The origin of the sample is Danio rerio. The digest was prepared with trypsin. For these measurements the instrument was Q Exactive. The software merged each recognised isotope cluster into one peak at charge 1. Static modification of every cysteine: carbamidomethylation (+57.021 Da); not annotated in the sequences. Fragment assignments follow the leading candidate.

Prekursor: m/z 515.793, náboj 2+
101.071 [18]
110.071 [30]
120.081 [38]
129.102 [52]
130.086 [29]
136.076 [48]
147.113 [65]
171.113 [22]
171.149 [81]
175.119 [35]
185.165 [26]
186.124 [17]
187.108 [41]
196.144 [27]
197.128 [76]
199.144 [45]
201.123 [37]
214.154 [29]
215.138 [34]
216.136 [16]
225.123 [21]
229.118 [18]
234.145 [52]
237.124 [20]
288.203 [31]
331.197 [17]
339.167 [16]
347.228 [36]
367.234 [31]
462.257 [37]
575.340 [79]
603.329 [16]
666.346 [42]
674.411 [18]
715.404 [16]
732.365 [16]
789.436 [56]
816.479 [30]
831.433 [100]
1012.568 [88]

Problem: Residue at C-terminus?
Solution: Lysine (K).

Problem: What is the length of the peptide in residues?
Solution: It has 9 residues.

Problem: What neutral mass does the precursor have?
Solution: The expression (m/z − 1.00728) × 2 evaluates to 1029.571 Da.

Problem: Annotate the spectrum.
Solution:
m/z 147.113: y1 +K
m/z 234.145: y2 +S
m/z 347.228: y3 +L
m/z 462.257: y4 +D
m/z 575.340: y5 +L
m/z 674.411: y6 +V
m/z 789.436: y7 +D
m/z 129.102: y1-18
m/z 130.086: y1-17
m/z 216.136: y2-18
m/z 225.123: b2-17
m/z 339.167: b3-18
m/z 666.346: b6-18
m/z 101.071: a1
m/z 214.154: a2

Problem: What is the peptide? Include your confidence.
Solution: QLDVLDLSK
Match probability: 0.99
Next best: none found

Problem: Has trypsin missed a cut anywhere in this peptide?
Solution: Missed cleavages: none.